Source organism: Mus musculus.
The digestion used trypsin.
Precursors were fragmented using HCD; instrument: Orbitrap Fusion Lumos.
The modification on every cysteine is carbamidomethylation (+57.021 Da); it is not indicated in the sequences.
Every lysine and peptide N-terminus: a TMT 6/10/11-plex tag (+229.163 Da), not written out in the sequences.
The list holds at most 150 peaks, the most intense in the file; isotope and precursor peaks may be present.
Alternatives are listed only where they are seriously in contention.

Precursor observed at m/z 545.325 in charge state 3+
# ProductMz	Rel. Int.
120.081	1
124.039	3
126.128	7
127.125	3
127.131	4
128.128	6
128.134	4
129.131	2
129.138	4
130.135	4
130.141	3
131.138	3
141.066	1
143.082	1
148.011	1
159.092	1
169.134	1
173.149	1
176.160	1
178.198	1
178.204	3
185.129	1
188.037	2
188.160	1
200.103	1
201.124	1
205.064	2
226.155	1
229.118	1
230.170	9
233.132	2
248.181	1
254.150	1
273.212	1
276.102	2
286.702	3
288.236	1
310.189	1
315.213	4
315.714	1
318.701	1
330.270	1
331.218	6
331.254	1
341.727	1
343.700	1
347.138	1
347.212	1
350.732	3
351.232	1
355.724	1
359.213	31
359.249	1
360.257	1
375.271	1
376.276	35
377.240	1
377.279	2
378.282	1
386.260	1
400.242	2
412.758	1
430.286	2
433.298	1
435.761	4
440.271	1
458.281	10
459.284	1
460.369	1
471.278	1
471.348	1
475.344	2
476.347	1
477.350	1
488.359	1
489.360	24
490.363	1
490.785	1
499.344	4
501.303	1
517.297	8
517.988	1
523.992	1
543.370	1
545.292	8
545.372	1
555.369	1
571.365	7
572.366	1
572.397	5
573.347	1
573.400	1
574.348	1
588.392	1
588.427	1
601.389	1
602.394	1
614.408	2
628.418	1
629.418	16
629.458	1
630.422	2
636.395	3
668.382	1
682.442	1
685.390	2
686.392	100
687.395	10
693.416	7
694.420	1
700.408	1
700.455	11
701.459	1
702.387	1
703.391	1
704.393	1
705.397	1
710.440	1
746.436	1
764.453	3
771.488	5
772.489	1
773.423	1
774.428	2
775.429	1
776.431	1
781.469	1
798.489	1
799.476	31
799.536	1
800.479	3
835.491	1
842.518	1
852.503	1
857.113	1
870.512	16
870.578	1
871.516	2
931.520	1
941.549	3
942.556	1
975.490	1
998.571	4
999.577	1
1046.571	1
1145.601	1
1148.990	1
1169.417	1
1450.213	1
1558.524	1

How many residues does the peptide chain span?
The peptide is 11 residues long.

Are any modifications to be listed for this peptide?
Yes. To report: oxidation on M9.

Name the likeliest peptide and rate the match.
1) EVLDIAAGM(ox)IK, 0.99

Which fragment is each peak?
- 126.128: reporter ion
- 127.125: reporter ion
- 127.131: reporter ion
- 128.128: reporter ion
- 128.134: reporter ion
- 129.131: reporter ion
- 129.138: reporter ion
- 130.135: reporter ion
- 130.141: reporter ion
- 131.138: reporter ion
- 143.082: internal-AA
- 185.129: internal-IA
- 200.103: internal-AAG
- 201.124: internal-LD-CO
- 205.064: internal-GM(ox)
- 229.118: internal-LD
- 230.170: cleaved tag
- 276.102: internal-AGM(ox)
- 286.702: y3-CH4SO++
- 310.189: y3-NH3++
- 315.213: y4-CH4SO++
- 315.714: y4-CH4SO++ isotope
- 318.701: y3++
- 331.218: a1
- 347.138: internal-AAGM(ox)
- 347.212: y4++
- 359.213: b1
- 359.249: y1-NH3
- 376.276: y1
- 377.279: y1 isotope
- 378.282: y1 2nd isotope
- 430.286: a2
- 440.271: b2-H2O
- 458.281: b2
- 459.284: b2 isotope
- 471.348: y2-H2O
- 489.360: y2
- 490.363: y2 isotope
- 523.992: p-CH4SO+++
- 543.370: a3
- 571.365: b3
- 572.366: b3 isotope
- 572.397: y3-CH4SO
- 573.400: y3-CH4SO isotope
- 629.418: y4-CH4SO
- 630.422: y4-CH4SO isotope
- 636.395: y3
- 668.382: b4-H2O
- 686.392: b4
- 687.395: b4 isotope
- 693.416: y4
- 694.420: y4 isotope
- 700.455: y5-CH4SO
- 701.459: y5-CH4SO isotope
- 764.453: y5
- 771.488: y6-CH4SO
- 772.489: y6-CH4SO isotope
- 781.469: b5-H2O
- 799.476: b5
- 800.479: b5 isotope
- 835.491: y6
- 842.518: a6
- 852.503: b6-H2O
- 870.512: b6
- 871.516: b6 isotope
- 941.549: b7
- 942.556: b7 isotope
- 998.571: b8
- 999.577: b8 isotope
- 1046.571: y8-NH3
- 1145.601: b9
Probable second peptide in the scan: TLEEAVGNIVK, charge 3, m/z 544.33; its peaks: y2 475.344, b3 573.347, y3 588.427, b4 702.387, b5 773.423